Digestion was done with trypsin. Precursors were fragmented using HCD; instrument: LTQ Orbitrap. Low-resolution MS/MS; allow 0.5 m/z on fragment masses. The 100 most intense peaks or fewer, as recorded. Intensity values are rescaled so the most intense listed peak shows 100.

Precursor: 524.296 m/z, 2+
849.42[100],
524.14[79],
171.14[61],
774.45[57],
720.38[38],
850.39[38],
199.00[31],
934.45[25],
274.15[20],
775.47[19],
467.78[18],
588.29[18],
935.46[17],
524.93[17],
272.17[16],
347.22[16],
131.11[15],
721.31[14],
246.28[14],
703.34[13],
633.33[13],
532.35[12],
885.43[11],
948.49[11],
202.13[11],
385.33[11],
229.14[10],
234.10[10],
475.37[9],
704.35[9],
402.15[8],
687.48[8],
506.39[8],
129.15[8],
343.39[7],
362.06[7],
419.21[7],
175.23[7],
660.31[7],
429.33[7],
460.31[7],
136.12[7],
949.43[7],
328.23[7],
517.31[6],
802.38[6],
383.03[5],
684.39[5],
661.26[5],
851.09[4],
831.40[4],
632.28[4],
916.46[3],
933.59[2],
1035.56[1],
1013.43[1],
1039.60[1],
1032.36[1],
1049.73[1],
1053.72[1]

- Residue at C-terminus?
  Arginine (R)

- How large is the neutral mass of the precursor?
  (m/z − 1.00728) × 2 = 1046.577 Da.

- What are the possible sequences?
  * VVESTFLPR, probability 0.99

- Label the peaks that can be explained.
  171.14 -> a2, 175.23 -> y1, 199.00 -> b2, 272.17 -> y2, 328.23 -> b3, 385.33 -> y3, 532.35 -> y4, 633.33 -> y5, 703.34 -> y6-NH3, 720.38 -> y6, 721.31 -> y6 M+1, 831.40 -> y7-H2O, 849.42 -> y7, 850.39 -> y7 M+1, 948.49 -> y8, 949.43 -> y8 M+1

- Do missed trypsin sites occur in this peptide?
  Zero missed sites.

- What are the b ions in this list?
  b2 and b3.

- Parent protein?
  Carbonic anhydrase (ca6, A0A8M3ANQ1), residues 275 to 283.